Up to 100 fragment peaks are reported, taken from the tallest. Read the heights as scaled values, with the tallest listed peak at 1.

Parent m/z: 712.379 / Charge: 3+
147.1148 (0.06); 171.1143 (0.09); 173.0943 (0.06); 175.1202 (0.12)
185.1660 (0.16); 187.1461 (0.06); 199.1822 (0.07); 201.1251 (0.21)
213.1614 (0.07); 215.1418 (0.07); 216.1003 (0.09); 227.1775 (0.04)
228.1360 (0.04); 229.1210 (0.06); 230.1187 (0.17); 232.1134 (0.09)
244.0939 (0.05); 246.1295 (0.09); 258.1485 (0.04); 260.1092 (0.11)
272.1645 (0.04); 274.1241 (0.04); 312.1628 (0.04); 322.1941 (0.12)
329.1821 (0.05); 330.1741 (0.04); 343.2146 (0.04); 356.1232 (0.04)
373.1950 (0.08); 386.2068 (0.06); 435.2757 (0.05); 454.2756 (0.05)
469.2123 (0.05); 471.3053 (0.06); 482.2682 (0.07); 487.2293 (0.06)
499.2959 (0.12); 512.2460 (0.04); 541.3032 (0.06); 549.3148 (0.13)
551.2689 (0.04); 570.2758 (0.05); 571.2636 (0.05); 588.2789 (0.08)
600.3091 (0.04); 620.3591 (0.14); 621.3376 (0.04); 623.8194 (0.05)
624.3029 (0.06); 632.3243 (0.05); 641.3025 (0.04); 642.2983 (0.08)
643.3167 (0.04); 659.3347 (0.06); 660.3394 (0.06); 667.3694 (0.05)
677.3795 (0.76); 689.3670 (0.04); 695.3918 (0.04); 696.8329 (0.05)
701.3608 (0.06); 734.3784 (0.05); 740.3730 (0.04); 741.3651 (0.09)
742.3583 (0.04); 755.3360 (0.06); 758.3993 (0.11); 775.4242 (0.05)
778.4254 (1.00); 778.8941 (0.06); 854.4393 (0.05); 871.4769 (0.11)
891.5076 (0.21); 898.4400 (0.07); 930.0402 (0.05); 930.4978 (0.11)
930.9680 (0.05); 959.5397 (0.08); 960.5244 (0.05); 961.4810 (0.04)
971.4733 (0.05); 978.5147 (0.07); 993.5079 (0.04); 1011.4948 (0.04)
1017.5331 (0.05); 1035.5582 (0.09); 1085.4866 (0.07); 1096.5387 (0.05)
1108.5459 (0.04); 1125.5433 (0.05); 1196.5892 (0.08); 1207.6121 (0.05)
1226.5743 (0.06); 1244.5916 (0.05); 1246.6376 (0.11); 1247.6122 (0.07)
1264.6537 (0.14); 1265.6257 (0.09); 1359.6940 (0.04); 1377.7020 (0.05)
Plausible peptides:
* GITNLC[+57.0215]VIGGDGSLTGANLFR, probability 50%
* GITNLC[+57.0215]VIGGDGSLTGANIFR, probability 50%
The sequence fits with Ile and with Leu.
Measured neutral mass: 2134.115 Da
Peak identities, assuming the first: y(1) (175.12); y(2) (322.19); y(3) (435.28); y(4) (549.31); y(5) (620.36); y(6) (677.38); y(7) (778.43); y(8) (891.51); y(10) (1035.56); y(12) (1207.61); y(13) (1264.65); y(14) (1377.70); y(14)++ (689.37); b(2) (171.11); b(3) (272.16); b(4) (386.21); b(5) (499.30); b(6) (659.33); b(7) (758.40); b(8) (871.48); b(13) (1244.59); y(6)-NH3 (660.34); y(9)-H2O (960.52); y(10)-H2O (1017.53); y(13)-H2O (1246.64); y(13)-NH3 (1247.61); y(13)-H2O++ (623.82); y(13)-NH3++ (624.30); y(14)-H2O (1359.69); b(5)-NH3 (482.27); b(6)-H2O (641.30); b(6)-NH3 (642.30); b(7)-H2O (740.37); b(7)-NH3 (741.37); b(8)-NH3 (854.44); b(13)-H2O (1226.57); int VI-CO (185.17); int IT-CO (187.15); int SL (201.13); int VI (213.16); int IT (215.14); int TN (216.10); int NL (228.14); int C[+57.0215]V-CO (232.11); int LC[+57.0215]-CO (246.13); int GSL (258.15); int C[+57.0215]V (260.11); int LC[+57.0215] (274.12); int ITN (329.18); int LC[+57.0215]V (373.20)

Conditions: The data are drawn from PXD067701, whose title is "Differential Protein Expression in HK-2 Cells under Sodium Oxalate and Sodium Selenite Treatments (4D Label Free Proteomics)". Sample source (organism): Homo sapiens. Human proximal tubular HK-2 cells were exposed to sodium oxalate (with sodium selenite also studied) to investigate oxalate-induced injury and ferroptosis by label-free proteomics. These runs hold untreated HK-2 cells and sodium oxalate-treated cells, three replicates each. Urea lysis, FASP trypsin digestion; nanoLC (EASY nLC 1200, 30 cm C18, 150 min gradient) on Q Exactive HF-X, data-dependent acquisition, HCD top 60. Sample conditions: strain: HK-2; material: cells; treatment: sodium oxalate. Digest: trypsin. How were the ions fragmented? By HCD.